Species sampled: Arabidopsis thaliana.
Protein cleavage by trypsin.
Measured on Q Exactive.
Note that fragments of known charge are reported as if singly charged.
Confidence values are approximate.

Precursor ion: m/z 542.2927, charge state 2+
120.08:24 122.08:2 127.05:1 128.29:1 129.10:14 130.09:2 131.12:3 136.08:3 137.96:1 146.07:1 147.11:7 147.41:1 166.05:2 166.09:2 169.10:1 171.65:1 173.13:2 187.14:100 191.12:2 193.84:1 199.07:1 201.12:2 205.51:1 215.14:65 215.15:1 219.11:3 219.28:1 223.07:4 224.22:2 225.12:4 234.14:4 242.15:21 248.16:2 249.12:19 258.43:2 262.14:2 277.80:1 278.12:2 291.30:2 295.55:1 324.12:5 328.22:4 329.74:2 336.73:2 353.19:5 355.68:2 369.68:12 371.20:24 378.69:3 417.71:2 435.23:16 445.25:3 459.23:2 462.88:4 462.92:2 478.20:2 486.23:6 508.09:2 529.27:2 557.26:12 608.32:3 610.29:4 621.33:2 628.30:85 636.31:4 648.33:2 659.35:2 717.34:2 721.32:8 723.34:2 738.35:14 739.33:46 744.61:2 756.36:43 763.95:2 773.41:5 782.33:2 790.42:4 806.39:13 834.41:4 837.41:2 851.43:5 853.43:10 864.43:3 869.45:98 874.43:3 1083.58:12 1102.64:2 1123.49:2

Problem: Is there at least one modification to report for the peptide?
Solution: Negative.

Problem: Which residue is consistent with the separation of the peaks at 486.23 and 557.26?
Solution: The step is 71.03; alanine (A) has residue mass 71.04 and matches it.

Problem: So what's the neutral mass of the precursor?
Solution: With 1.00728 as the proton mass, (m/z − 1.00728) × 2 = 1082.571 Da.

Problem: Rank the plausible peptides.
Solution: TLLQAADHSK
Probability: 99%

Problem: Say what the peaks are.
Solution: y1 147.11, y2 234.14, y3 371.20, y4 486.23, y5 557.26, y6 628.30, y7 756.36, y7 2+ 378.69, y8 869.45, y8 2+ 435.23, b2 215.14, b3 328.22, y1-H2O 129.10, y1-NH3 130.09, y3-H2O 353.19, y6-H2O 610.29, y7-H2O 738.35, y7-NH3 739.33, y7-H2O 2+ 369.68, y8-H2O 851.43, a2 187.14, prec 1083.58, internal LQ 242.15

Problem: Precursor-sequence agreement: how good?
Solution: By calculation the m/z is 542.2933, which means an error of -1.1 ppm.

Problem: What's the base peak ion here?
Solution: The signal at m/z 187.14 corresponds to a2, namely the first 2 residues (TL), charge 1+, minus CO.